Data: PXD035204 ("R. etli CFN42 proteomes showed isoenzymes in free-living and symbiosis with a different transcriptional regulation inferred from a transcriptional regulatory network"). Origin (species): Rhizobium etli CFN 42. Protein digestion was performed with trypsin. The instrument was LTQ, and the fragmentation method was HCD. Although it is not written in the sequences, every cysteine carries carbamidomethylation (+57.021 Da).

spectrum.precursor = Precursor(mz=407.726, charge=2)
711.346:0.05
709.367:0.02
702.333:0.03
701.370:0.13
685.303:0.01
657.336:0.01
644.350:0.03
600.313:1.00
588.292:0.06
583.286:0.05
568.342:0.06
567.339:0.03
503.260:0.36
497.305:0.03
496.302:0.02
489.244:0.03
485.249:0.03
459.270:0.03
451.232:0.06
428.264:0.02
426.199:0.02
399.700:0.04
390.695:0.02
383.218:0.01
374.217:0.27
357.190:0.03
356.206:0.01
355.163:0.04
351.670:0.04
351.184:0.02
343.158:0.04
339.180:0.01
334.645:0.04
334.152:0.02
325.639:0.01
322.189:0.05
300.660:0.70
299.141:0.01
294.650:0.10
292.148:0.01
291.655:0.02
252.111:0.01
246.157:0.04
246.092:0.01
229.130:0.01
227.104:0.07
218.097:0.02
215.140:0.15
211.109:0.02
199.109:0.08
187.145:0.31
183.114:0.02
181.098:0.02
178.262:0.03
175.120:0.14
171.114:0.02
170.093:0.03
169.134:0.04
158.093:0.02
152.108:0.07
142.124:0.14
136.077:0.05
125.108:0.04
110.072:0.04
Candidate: LTPEQAR - 99%
Mods: none
Cleavages seen: 6 of 6
Measured neutral mass: 813.437 Da
Order not shown by the fragments: none
Identified fragments:
711.346:0.05 [unassigned]
709.367:0.02 [unassigned]
702.333:0.03 [unassigned]
701.370:0.13 [unassigned]
685.303:0.01 [unassigned]
657.336:0.01 [unassigned]
644.350:0.03 [unassigned]
600.313:1.00 [y5]
588.292:0.06 [unassigned]
583.286:0.05 [y5-NH3]
568.342:0.06 [unassigned]
567.339:0.03 [unassigned]
503.260:0.36 [y4]
497.305:0.03 [unassigned]
496.302:0.02 [unassigned]
489.244:0.03 [unassigned]
485.249:0.03 [y4-H2O]
459.270:0.03 [unassigned]
451.232:0.06 [unassigned]
428.264:0.02 [unassigned]
426.199:0.02 [int(PEQA)]
399.700:0.04 [unassigned]
390.695:0.02 [unassigned]
383.218:0.01 [unassigned]
374.217:0.27 [y3]
357.190:0.03 [y3-NH3]
356.206:0.01 [y3-H2O]
355.163:0.04 [int(PEQ)]
351.670:0.04 [unassigned]
351.184:0.02 [y6 2+]
343.158:0.04 [unassigned]
339.180:0.01 [unassigned]
334.645:0.04 [unassigned]
334.152:0.02 [unassigned]
325.639:0.01 [unassigned]
322.189:0.05 [unassigned]
300.660:0.70 [y5 2+]
299.141:0.01 [unassigned]
294.650:0.10 [unassigned]
292.148:0.01 [y5-NH3 2+]
291.655:0.02 [y5-H2O 2+]
252.111:0.01 [unassigned]
246.157:0.04 [y2]
246.092:0.01 [unassigned]
229.130:0.01 [y2-NH3]
227.104:0.07 [int(PE)]
218.097:0.02 [unassigned]
215.140:0.15 [b2]
211.109:0.02 [unassigned]
199.109:0.08 [int(TP)]
187.145:0.31 [a2]
183.114:0.02 [unassigned]
181.098:0.02 [int(TP-H2O)]
178.262:0.03 [unassigned]
175.120:0.14 [y1]
171.114:0.02 [int(TP-CO)]
170.093:0.03 [unassigned]
169.134:0.04 [unassigned]
158.093:0.02 [y1-NH3]
152.108:0.07 [unassigned]
142.124:0.14 [unassigned]
136.077:0.05 [unassigned]
125.108:0.04 [unassigned]
110.072:0.04 [unassigned]